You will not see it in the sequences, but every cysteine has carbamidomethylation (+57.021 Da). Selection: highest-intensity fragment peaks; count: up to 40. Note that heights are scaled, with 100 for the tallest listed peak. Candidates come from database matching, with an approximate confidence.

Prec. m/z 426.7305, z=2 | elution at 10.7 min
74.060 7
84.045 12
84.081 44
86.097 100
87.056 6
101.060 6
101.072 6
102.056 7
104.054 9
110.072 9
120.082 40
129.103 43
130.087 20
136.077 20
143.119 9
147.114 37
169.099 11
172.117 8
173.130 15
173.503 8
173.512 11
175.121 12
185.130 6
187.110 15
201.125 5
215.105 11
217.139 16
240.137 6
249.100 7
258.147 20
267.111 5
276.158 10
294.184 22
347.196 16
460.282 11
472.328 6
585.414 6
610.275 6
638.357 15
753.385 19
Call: VDSTGVFK
Probability correct: 99%
Other possibilities: none
Formula: C38H61N9O13
Calculated monoisotopic mass: 851.4389 Da
Intensity explained: 47%
Bonds covered: 4 of 7
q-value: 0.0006
Source protein: Glyceraldehyde-3-phosphate dehydrogenase 1 (TDH1, P00360)
Protein's organism: Saccharomyces cerevisiae
Cleavage: one end was not made by the enzyme
Order taken from the database: S3-V6
Assignments: immonium T = 74.060 | immonium K-NH3 = 84.081 | immonium F = 120.082 | y1-H2O = 129.103 | y1-NH3 = 130.087 | y1 = 147.114 | a2 = 187.110 | b2 = 215.105 | internal TGV-H2O = 240.137 | internal TGV = 258.147 | y2 = 294.184 | y6 = 638.357 | y7 = 753.385

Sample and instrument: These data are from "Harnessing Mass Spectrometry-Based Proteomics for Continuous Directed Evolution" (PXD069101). The biological source of the sample is Saccharomyces cerevisiae. Recorded for this sample: method: nano C18 LC, Orbitrap Fusion DDA, label-free. The protease here was trypsin. Fragmentation method: HCD.